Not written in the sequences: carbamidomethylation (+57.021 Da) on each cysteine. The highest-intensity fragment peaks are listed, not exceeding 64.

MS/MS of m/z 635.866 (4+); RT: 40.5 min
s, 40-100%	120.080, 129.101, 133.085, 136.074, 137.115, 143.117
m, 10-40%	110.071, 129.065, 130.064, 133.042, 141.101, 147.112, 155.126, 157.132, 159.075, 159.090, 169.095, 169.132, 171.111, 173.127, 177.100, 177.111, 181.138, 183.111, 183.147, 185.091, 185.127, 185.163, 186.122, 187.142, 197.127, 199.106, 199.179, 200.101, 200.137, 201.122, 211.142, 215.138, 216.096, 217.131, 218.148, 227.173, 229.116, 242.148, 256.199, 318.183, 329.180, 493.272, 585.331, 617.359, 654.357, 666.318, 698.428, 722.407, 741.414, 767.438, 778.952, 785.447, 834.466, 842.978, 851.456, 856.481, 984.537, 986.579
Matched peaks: 129.101 y1-H2O, 147.112 y1, 200.137 y2-H2O, 201.122 y2-NH3, 218.148 y2, 329.180 y3-H2O, 585.331 b5, 617.359 y6, 722.407 y13++, 767.438 b7-H2O, 778.952 y14++, 785.447 b7, 834.466 y15-NH3++, 842.978 y15++, 856.481 b8, 984.537 b9
Possible sequences: {"IRIDSLSAQLSQ[Deamidated]LQKQLAAKEAK": 0.40, "IRIDSLSAQLSQLQ[Deamidated]KQLAAKEAK": 0.35, "IRIDSLSAQLSQLQKQ[Deamidated]LAAKEAK": 0.10}
The fragments leave the site open.
From protein: Prelamin-A/C (LMNA, P02545); Position in protein: 297-319

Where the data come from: The biological material was derived from Homo sapiens. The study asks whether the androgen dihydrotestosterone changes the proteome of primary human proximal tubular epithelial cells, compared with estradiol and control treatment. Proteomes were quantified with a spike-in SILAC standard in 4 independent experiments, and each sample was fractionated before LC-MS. Recorded for this sample: material: primary proximal tubular epithelial cells; method: SILAC spike-in (heavy reference), Q Exactive. Fragmentation | HCD.